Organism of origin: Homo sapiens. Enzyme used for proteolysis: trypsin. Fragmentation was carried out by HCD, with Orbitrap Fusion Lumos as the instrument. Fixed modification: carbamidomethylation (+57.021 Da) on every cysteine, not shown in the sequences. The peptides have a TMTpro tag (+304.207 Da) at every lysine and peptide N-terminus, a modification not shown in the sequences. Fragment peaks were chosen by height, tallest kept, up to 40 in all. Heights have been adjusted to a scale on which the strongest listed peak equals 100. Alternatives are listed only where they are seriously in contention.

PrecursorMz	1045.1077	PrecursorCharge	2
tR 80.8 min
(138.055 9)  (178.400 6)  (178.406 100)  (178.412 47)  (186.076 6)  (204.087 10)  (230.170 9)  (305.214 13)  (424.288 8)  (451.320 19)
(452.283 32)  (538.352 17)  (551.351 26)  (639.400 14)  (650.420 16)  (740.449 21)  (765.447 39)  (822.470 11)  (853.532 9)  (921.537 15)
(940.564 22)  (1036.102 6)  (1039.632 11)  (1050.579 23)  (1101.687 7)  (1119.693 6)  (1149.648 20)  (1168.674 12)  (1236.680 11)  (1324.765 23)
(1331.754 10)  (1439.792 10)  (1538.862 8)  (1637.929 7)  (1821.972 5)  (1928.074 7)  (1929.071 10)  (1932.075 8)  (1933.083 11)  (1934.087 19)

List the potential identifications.
FVVDGVEVSITTSK - 0.99

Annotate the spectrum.
whole tag (305.214); a1 (424.288); y1 (451.320); b1 (452.283); y2 (538.352); b2 (551.351); y3 (639.400); b3 (650.420); y4 (740.449); b4 (765.447); b5 (822.470); y5 (853.532); b6 (921.537); y6 (940.564); p-H2O 2+ (1036.102); y7 (1039.632); b7 (1050.579); b8 (1149.648); y8 (1168.674); b9 (1236.680); y10 (1324.765); b10-H2O (1331.754); y11 (1439.792); y12 (1538.862); y13 (1637.929)

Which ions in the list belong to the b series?
b1, b2, b3, b4, b5, b6, b7, b8 and b9.

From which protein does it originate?
Serine/threonine-protein kinase 10 (STK10, O94804), residues 533 to 546.

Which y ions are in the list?
y1, y2, y3, y4, y5, y6, y7, y8, y10, y11, y12 and y13.